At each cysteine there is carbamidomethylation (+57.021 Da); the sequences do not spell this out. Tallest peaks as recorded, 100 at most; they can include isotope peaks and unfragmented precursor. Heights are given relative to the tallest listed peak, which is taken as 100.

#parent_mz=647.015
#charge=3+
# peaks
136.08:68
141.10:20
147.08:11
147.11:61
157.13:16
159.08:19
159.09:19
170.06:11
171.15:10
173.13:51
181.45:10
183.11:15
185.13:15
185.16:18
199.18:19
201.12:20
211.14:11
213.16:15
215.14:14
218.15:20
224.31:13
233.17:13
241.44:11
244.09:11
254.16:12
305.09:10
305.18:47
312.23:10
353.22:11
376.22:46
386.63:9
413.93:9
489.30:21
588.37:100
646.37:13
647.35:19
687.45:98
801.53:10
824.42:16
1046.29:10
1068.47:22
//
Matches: {"LPRPMNDEDALVVIASAK": "99%"}
Modified residues: none
Chemical formula: C84H143N23O27S
Explained intensity: 58%
Bond coverage: 10 of 17
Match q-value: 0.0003
From protein: Ubiquitin-activating enzyme E1 1 (SMACR_01774, A0A8S9A3E3)
Protein positions: 325-342
Measured neutral mass: 1938.023 Da
Order not shown by the fragments: L1-P2, R3-D7, E8-D9, A10-L11
Peak annotations: y_1 +K at 147.11; y_2 +A at 218.15; y_3 +S at 305.18; y_4 +A at 376.22; y_5 +I at 489.30; y_6 +V at 588.37; y_7 +V at 687.45; b_2 +LP at 211.14; b_7 at 824.42; b_9 +ED at 1068.47; y_2-NH3 at 201.12; internal AL-CO at 157.13; internal AS at 159.08; internal AL at 185.13; internal LV-CO at 185.16; internal LV at 213.16; internal PR at 254.16

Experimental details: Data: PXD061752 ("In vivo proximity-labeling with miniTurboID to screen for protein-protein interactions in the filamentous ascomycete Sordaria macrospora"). The specimen is from Sordaria macrospora. Sample details: material: mycelium, biotin affinity-enriched proteins; medium: Biomalt maize medium. The digesting enzyme was trypsin. The peptides were measured on Q Exactive HF. Note that fragments of known charge are reported as if singly charged.